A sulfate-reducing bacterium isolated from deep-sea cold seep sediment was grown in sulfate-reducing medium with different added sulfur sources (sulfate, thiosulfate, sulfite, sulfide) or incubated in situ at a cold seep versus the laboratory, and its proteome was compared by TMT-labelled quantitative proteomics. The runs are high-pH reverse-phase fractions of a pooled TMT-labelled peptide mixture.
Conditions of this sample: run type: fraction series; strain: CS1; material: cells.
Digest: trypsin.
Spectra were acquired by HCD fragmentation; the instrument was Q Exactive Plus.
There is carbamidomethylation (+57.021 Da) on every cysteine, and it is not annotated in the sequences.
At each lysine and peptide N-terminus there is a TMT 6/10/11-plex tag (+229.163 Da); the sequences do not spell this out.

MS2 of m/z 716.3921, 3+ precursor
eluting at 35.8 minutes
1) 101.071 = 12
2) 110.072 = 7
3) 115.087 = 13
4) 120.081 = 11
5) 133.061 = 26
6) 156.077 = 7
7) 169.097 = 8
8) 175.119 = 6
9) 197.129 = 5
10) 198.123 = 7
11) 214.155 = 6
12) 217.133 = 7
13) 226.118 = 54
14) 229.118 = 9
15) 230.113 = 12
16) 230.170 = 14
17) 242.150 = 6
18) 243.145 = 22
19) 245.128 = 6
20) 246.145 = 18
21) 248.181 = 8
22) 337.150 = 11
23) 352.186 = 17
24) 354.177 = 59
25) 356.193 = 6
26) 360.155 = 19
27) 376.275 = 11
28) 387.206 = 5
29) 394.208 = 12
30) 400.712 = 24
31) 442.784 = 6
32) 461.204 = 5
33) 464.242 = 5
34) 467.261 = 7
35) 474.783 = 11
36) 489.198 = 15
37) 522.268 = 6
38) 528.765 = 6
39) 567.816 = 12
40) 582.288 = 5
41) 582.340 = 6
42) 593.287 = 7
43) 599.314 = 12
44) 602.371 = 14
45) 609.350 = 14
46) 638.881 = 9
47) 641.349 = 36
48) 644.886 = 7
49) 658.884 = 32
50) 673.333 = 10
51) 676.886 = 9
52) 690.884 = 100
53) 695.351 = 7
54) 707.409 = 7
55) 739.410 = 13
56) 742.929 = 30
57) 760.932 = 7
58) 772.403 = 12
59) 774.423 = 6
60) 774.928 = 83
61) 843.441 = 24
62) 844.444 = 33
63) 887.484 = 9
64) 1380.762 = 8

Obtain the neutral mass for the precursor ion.
2146.154 Da, which is the difference m/z − 1.00728 multiplied by 3.

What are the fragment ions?
101.07 Imm-Q; 120.08 Imm-F; 133.06 y1; 229.12 y2-NH3; 230.17 intact tag; 246.15 y2; 354.18 internal-PQQ; 356.19 y3-H2O; 394.21 internal-PAPQ; 467.26 internal-PQQL; 474.78 b4²⁺; 522.27 internal-PAPQQ; 567.82 b6²⁺; 582.29 y5-NH3; 599.31 y5; 641.35 b7²⁺; 690.88 b8²⁺; 739.41 b9²⁺; 774.93 b10²⁺; 887.48 b12²⁺; 1380.76 b8

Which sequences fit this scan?
M[+15.9949]VKDGEFVPAPQQLN (high, 99%)

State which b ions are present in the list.
b4, b6, b7, b8, b9, b10 and b12.